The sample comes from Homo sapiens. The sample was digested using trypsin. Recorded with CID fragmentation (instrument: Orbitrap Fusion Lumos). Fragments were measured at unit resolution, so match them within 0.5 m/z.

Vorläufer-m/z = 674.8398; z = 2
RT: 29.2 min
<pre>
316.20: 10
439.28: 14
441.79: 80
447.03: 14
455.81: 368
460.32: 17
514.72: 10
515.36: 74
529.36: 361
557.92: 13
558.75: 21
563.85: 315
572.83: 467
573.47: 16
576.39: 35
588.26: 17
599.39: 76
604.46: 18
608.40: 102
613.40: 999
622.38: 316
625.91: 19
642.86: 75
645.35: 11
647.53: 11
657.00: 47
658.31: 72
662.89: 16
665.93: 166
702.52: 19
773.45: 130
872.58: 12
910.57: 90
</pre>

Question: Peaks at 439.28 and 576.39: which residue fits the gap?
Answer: Spacing 137.11 -> histidine (H), residue mass 137.06.

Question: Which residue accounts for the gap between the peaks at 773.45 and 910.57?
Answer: The interval measures 137.12 and matches histidine (H), residue mass 137.06.

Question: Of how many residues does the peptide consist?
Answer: A total of 11 residues.

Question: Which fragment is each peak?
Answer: 439.28 y4, 455.81 b7^2, 529.36 b8^2, 572.83 b9^2, 576.39 y5, 622.38 b10^2, 665.93 parent-H2O^2, 773.45 b6, 910.57 b7

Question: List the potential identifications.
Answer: [+229.1629]-TEQGGAHFSVS
Probability: 0.99
Not ruled out: none

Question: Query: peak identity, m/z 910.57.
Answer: That's b7 at m/z 910.57, in other words the first 7 residues (TEQGGAH), charge 1+.

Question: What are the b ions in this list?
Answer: b6, b7, b8, b9 and b10.